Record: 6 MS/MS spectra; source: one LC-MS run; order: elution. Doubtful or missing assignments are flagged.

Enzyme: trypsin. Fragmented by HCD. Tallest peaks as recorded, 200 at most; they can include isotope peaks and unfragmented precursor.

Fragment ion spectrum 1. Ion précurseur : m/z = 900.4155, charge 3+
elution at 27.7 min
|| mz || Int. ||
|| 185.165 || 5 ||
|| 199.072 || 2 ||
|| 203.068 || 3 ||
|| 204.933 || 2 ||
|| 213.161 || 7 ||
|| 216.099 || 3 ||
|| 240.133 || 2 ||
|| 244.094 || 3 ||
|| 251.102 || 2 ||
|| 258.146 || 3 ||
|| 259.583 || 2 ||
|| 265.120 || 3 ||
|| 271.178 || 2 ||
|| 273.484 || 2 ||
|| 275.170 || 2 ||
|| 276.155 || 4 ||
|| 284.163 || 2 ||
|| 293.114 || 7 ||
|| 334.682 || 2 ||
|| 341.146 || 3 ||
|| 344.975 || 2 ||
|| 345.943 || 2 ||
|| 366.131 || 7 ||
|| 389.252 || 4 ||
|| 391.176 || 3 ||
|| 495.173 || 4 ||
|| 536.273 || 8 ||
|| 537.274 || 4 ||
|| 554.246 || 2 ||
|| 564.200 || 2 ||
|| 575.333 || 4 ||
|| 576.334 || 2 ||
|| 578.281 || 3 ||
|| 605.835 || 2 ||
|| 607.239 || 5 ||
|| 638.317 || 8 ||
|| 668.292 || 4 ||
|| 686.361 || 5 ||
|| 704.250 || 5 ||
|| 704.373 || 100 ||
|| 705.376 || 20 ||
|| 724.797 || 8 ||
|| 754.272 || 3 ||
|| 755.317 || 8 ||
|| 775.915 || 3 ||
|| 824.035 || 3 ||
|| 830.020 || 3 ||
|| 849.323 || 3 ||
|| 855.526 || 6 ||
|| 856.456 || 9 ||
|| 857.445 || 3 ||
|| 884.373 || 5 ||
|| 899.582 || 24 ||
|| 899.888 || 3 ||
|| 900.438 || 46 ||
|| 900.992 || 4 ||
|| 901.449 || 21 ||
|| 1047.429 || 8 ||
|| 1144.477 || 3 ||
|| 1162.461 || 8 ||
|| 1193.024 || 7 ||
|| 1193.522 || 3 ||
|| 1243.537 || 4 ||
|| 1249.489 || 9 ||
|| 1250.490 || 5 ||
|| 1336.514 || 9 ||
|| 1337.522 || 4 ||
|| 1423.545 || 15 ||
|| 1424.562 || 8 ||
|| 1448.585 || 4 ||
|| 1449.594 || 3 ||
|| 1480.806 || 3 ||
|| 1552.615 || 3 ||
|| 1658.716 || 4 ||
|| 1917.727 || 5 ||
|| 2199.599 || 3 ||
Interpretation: LVTPNEEEKPLPGEGDDNGESSEQK at M+1
Confidence: very likely, 90%
Backbone bonds with an ion: 6 of 24
Assignments:
ion	m/z
y14++	724.797
b2	213.161
y22++	1193.024
a2	185.165
y14	1448.585
y16	1658.716
y23++	1243.537
y22++ isotope	1193.522
y2-NH3	258.146
y14 isotope	1449.594
y5	578.281
y2	275.170

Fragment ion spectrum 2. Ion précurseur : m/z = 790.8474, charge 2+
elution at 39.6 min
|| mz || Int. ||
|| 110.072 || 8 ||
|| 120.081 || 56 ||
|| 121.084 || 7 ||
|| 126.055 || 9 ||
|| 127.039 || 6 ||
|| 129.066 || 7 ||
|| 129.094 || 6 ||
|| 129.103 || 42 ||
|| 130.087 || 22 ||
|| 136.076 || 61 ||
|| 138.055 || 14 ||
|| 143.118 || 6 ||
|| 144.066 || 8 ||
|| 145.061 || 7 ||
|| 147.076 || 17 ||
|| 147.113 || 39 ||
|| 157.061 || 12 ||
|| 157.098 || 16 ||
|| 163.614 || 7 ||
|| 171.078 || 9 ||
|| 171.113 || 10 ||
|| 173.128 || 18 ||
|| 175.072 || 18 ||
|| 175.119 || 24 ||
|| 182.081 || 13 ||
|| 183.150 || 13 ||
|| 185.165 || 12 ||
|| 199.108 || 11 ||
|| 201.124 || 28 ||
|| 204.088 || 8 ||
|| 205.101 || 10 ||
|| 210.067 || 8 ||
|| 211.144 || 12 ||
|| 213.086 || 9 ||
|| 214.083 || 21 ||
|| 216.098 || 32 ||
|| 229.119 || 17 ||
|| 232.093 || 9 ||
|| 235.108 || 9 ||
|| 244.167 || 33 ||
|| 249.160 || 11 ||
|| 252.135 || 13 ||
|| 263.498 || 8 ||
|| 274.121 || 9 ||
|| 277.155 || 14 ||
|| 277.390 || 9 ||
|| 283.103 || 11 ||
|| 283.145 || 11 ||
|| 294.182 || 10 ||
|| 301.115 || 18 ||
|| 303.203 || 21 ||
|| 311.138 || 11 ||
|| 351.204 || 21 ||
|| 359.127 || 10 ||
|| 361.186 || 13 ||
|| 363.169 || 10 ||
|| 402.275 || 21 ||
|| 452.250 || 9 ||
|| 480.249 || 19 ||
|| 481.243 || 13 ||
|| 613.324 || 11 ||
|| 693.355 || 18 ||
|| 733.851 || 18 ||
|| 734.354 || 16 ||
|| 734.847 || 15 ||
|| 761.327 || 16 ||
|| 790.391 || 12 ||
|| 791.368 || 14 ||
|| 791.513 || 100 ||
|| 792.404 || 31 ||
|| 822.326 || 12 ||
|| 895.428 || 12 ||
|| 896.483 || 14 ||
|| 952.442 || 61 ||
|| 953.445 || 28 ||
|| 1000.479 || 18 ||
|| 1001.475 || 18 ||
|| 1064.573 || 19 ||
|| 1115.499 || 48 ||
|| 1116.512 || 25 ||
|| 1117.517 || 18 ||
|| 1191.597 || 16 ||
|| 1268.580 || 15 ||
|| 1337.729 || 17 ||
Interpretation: SSGSFYGSN[Deamidated]NVEGFK
Confidence: very likely, 90%
Other possibilities: SSGSFYGSNN[Deamidated]VEGFK (long shot, 5%)
Localization is not certain.
Mass error: +0.7 ppm
Backbone bonds with an ion: 10 of 14
Assignments (first sequence):
ion	m/z
imm. Y	136.076
y9	952.442
imm. F	120.081
y10	1115.499
y1-H2O	129.103
y1	147.113
y9 isotope	953.445
y1-NH3	130.087
b3-H2O	214.083
y3	351.204
y4	480.249
b4-H2O	301.115
b2	175.072
y6	693.355
a2	147.076
y2-NH3	277.155
y8	895.428
b2-H2O	157.061
y2	294.182
b3	232.093
imm. F isotope	121.084

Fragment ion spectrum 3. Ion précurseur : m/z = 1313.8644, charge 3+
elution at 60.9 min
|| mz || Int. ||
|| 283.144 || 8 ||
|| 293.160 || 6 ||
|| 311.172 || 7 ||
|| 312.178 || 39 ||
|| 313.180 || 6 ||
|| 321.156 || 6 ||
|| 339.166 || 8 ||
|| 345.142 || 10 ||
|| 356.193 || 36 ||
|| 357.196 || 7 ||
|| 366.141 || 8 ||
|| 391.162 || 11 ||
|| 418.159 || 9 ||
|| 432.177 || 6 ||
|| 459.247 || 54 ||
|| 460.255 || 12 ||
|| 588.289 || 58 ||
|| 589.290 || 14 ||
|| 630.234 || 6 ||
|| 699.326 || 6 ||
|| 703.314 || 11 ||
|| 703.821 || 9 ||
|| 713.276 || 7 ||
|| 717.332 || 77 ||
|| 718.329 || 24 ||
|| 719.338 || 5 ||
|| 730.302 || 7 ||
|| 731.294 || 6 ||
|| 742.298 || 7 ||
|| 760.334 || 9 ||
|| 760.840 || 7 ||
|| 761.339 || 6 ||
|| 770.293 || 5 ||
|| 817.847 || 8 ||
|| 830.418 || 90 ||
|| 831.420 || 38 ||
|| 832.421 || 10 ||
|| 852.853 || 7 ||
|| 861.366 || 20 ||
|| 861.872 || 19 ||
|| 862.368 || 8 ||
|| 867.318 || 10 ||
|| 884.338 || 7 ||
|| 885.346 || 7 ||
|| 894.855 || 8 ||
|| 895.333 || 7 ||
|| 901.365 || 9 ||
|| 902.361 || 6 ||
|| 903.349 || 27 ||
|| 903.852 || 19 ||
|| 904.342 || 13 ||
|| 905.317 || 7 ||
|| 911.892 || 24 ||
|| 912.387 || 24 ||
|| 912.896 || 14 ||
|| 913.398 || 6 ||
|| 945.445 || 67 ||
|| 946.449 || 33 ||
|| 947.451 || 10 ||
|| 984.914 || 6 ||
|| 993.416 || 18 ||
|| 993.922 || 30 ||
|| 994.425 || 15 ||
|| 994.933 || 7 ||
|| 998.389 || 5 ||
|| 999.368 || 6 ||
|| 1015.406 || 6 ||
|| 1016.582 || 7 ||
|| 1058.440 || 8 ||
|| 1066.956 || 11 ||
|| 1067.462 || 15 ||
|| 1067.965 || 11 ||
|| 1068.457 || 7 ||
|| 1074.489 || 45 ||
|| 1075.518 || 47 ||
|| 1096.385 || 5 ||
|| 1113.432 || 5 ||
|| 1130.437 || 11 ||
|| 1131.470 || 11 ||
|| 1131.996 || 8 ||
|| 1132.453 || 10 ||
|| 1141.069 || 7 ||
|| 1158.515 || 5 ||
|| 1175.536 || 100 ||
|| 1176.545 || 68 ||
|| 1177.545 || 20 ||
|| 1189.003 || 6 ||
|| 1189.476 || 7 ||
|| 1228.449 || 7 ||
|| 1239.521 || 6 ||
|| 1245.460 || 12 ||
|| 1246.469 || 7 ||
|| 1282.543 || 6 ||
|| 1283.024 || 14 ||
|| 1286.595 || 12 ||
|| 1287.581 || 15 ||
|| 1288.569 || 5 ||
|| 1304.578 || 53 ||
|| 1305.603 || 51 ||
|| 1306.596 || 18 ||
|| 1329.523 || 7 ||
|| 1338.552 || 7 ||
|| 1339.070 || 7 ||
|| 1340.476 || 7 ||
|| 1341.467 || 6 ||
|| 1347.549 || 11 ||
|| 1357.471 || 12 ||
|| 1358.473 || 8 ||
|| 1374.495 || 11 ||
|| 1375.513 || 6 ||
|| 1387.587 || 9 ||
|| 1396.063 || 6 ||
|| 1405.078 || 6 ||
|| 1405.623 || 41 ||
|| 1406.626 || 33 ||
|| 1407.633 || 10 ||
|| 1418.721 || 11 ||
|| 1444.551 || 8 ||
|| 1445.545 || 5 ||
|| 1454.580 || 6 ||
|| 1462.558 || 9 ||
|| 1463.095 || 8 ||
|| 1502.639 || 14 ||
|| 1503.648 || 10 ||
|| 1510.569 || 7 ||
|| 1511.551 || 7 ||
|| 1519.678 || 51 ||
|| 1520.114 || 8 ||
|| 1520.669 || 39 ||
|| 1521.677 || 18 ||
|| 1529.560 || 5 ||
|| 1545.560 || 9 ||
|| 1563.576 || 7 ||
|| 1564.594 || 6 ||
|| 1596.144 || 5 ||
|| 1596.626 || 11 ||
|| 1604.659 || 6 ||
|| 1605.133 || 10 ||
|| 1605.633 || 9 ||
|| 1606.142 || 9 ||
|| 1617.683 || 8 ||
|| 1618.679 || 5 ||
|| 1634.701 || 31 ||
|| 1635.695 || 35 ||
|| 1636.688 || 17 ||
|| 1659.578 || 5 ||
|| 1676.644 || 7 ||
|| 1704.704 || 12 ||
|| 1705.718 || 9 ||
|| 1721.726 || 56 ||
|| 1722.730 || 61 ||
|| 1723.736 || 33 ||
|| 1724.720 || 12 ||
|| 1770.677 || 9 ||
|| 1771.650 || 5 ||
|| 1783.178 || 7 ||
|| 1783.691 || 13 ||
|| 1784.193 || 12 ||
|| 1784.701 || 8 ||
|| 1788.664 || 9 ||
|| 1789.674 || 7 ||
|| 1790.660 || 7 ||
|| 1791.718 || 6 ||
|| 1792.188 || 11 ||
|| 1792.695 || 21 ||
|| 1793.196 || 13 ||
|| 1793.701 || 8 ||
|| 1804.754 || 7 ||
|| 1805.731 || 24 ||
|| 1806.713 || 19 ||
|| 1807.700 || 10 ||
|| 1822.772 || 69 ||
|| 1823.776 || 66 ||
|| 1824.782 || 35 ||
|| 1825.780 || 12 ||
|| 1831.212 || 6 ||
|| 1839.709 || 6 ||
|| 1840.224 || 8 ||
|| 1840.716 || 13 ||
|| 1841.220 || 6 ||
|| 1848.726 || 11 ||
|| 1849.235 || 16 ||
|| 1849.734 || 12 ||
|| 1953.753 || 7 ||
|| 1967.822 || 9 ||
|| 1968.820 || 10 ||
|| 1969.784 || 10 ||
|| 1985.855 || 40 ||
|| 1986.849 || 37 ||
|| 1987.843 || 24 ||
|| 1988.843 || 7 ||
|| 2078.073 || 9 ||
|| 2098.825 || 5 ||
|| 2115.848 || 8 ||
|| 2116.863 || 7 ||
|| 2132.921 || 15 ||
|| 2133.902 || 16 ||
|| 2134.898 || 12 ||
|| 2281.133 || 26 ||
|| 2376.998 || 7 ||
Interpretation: QLC[Carbamidomethyl]GLC[Carbamidomethyl]GNNDDESTNEFYTSDNTETEDIEEFHR
Confidence: near certain, 99%
Mass error: -1.1 ppm
Backbone bonds with an ion: 19 of 32
Assignments:
ion	m/z
y9	1175.536
y6	830.418
y5	717.332
y15	1822.772
y9 isotope	1176.545
y7	945.445
y15 isotope	1823.776
y14 isotope	1722.730
y4	588.289
y14	1721.726
y3	459.247
y10	1304.578
y12	1519.678
y8	1074.489
y11	1405.623
y16	1985.855
y2	312.178
y12 isotope	1520.669
y6 isotope	831.420
y16 isotope	1986.849
y15 2nd isotope	1824.782
y13 isotope	1635.695
y11 isotope	1406.626
y14 2nd isotope	1723.736
y7 isotope	946.449
y13	1634.701
y16++ isotope	993.922
y15++ isotope	912.387
y15++	911.892
y15-NH3	1805.731
y5 isotope	718.329
y16 2nd isotope	1987.843
y9 2nd isotope	1177.545
y14++	861.366
y14++ isotope	861.872
y12 2nd isotope	1521.677
y16++	993.416
y13 2nd isotope	1636.688
y17++ isotope	1067.462
y17	2132.921
y16++ 2nd isotope	994.425
y4 isotope	589.290
y12-NH3	1502.639
y15++ 2nd isotope	912.896
y15 3rd isotope	1825.780
y14-NH3	1704.704
y3 isotope	460.255
y11++	703.314
y17++ 2nd isotope	1067.965
y17++	1066.956
int NEF	391.162
y18++	1131.470
y7 2nd isotope	947.451
y16-H2O isotope	1968.820
b10	1132.453
y12-NH3 isotope	1503.648
y11 2nd isotope	1407.633
int TNE	345.142
y6 2nd isotope	832.421
y12++	760.334
y14-NH3 isotope	1705.718
int TSDN	418.159
y11++ isotope	703.821
y16-H2O	1967.822
y17-NH3++	1058.440
y13-NH3	1617.683
y14++ 2nd isotope	862.368
y13++	817.847
y14-NH3++	852.853
y16++ 3rd isotope	994.933
y16 3rd isotope	1988.843
y12++ isotope	760.840
y22-NH3++	1338.552
y15-H2O	1804.754
y16-NH3++	984.914
y21++	1282.543
y23-NH3++	1396.063
y5-H2O	699.326
y2 isotope	313.180
y15++ 3rd isotope	913.398
y12++ 2nd isotope	761.339
y5 2nd isotope	719.338
y13-NH3 isotope	1618.679
y27-NH3++	1596.144
y9-NH3	1158.515

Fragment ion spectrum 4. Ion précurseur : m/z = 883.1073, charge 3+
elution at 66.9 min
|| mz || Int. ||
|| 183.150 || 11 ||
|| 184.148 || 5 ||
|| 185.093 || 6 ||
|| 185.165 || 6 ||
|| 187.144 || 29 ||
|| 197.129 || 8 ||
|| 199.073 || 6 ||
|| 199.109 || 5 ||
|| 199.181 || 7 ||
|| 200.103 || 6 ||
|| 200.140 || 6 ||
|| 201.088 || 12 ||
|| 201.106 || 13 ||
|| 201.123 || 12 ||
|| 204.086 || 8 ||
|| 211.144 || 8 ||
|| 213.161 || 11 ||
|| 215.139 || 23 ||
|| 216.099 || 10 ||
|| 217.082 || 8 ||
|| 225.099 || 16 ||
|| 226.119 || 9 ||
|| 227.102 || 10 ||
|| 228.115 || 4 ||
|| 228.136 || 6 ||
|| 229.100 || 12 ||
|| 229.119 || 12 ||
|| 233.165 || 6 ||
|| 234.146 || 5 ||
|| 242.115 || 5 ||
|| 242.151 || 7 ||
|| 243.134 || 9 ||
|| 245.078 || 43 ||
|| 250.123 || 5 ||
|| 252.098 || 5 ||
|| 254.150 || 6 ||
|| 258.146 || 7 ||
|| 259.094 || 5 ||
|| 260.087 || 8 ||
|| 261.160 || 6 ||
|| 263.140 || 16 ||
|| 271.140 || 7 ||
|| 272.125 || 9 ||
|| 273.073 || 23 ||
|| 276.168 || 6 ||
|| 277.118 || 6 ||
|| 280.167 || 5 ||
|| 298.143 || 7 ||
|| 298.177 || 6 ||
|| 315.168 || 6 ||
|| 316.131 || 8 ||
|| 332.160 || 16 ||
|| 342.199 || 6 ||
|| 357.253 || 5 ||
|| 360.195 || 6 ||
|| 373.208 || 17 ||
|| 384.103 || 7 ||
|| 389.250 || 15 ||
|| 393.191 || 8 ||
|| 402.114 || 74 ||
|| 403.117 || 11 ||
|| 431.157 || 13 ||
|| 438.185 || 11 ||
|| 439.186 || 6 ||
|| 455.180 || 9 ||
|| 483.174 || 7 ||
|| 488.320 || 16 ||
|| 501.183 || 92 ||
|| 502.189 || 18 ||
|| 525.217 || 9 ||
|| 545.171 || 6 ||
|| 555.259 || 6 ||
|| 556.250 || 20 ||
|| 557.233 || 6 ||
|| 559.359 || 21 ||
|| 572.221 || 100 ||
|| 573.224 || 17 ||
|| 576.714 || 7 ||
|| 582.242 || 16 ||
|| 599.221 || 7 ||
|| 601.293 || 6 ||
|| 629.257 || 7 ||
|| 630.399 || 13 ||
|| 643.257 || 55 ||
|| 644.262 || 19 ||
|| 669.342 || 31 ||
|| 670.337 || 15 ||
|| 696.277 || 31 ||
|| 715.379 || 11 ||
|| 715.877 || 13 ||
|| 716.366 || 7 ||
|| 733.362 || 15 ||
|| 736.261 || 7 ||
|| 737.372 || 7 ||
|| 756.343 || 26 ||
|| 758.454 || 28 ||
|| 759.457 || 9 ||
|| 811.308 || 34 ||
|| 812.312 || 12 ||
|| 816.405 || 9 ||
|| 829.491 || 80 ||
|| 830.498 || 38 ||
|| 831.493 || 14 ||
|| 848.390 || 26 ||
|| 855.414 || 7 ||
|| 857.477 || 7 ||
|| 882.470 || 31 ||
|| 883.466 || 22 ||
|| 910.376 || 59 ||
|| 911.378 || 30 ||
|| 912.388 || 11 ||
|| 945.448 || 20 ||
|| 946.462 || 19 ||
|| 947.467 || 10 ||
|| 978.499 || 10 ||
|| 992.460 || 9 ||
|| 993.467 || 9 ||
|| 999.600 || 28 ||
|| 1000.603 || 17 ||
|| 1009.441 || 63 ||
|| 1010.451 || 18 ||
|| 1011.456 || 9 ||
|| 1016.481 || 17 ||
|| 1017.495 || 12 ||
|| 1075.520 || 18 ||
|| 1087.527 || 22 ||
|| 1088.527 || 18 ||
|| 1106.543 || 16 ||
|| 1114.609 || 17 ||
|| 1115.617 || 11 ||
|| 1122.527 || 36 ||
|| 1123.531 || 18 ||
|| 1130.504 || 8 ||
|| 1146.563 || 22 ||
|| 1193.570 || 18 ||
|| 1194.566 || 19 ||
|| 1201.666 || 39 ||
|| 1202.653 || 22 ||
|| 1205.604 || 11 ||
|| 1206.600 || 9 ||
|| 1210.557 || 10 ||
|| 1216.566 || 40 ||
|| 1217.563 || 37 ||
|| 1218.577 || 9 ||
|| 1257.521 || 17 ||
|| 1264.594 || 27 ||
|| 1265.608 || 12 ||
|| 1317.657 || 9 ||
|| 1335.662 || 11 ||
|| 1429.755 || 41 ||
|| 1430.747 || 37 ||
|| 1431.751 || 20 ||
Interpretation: SHPAYIFEAAEPMSDGIAQAAVLTR at M+2
Confidence: near certain, 99%
Backbone bonds with an ion: 19 of 24
Assignments:
ion	m/z
y8	829.491
y14	1429.755
b11	1216.566
y12	1201.666
y8 isotope	830.498
y14 isotope	1430.747
b11 isotope	1217.563
b6	669.342
y10	999.600
y7	758.454
b10	1087.527
y5	559.359
b5	556.250
b8	945.448
y14 2nd isotope	1431.751
b10 isotope	1088.527
y11	1114.609
y10 isotope	1000.603
b9	1016.481
b2	225.099
int PAY	332.160
y4	488.320
y3	389.250
int PMSD	431.157
y14++ isotope	715.877
y6	630.399
y11 isotope	1115.617
y14++	715.379
b7	816.405
y7 isotope	759.457
int EAA	272.125
b11 2nd isotope	1218.577
b4	393.191
int SDG	260.087
int GIA	242.151
int AQA	271.140
y2	276.168

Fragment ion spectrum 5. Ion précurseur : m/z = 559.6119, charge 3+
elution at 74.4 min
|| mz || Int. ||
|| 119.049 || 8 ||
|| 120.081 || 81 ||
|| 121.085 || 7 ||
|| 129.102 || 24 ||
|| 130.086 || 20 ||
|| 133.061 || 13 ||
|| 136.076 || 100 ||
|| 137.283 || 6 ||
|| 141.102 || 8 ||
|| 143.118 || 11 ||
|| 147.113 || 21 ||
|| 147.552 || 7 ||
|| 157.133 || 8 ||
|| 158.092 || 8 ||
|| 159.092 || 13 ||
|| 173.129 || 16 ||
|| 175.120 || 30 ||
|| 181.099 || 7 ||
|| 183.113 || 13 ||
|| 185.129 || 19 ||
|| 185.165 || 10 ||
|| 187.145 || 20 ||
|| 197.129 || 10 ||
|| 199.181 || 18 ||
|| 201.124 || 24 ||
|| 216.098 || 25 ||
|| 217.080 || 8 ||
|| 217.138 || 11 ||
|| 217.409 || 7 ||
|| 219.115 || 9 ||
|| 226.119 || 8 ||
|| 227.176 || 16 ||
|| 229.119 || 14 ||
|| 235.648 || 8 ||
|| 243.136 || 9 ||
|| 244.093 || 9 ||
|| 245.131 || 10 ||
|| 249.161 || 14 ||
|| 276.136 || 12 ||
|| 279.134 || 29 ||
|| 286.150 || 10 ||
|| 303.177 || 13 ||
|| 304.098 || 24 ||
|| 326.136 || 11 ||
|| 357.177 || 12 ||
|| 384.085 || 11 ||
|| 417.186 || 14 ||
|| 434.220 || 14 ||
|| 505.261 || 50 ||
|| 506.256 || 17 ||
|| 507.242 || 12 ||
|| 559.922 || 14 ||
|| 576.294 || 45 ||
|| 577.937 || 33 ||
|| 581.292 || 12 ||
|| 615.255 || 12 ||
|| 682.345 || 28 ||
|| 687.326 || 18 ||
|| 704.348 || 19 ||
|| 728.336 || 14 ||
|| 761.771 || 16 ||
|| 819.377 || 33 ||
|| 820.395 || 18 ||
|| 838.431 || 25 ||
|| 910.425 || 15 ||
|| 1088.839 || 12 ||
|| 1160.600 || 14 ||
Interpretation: N[Deamidated]GMISQILDQAAMQR
Confidence: very likely, 90%
Mass error: +7.0 ppm
Backbone bonds with an ion: 9 of 14
Assignments:
ion	m/z
y4	505.261
y5	576.294
y7	819.377
y1	175.120
b3	304.098
y6	704.348
y6-NH3	687.326
b4	417.186
y3	434.220
b7-NH3	728.336
y2	303.177
b6-NH3	615.255
int LDQ	357.177
y2-NH3	286.150
y1-NH3	158.092

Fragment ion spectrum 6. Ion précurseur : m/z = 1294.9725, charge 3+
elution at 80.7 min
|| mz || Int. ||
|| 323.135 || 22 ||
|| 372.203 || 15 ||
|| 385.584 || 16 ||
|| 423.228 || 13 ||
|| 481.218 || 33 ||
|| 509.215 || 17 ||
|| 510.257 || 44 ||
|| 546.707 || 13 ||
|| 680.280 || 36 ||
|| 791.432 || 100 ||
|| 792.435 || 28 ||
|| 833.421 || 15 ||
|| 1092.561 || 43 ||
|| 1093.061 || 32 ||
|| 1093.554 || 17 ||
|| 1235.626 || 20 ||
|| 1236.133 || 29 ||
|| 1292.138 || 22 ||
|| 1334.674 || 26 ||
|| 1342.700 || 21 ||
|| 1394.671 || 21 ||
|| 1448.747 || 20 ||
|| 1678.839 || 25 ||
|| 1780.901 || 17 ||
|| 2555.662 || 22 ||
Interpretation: EPNWNGPQEFTIGVEPIFQNHLSDNNLPAISFEK at M+1
Confidence: toss-up, 50%
Other possibilities: something unlisted (toss-up, 50%)
Assignments:
ion	m/z
y7	791.432
y4	510.257
y19++	1092.561
b6-H2O	680.280
y19++ isotope	1093.061
y7 isotope	792.435
y12	1334.674
b3-H2O	323.135
b4-H2O	509.215
y19++ 2nd isotope	1093.554
y3	423.228